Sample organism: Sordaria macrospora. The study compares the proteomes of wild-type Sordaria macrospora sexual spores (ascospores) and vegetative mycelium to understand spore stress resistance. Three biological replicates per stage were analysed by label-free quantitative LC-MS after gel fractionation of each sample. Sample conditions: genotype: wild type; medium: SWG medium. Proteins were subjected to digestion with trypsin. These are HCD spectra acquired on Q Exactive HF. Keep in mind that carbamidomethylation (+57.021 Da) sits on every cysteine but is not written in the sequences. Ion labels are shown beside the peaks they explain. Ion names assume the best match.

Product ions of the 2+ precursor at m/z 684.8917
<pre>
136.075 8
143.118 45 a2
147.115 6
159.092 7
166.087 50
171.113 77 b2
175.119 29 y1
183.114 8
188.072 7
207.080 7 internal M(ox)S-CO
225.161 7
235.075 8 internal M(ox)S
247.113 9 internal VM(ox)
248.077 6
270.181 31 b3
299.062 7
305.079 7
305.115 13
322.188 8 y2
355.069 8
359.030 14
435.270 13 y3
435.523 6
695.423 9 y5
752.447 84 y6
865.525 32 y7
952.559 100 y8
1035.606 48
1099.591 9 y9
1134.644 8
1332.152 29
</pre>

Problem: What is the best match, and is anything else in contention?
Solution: {"VAVM(ox)SLGFILFR": "confident"}

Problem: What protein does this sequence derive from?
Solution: 26S proteasome regulatory subunit RPN2 (SMACR_08623, A0A8S8ZDR2), residues 695 to 706.

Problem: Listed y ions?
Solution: y1, y2, y3, y5, y6, y7, y8 and y9.

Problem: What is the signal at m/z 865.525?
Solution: The peak at m/z 865.525 belongs to y7, i.e. the last 7 residues (LGFILFR), charge 1+.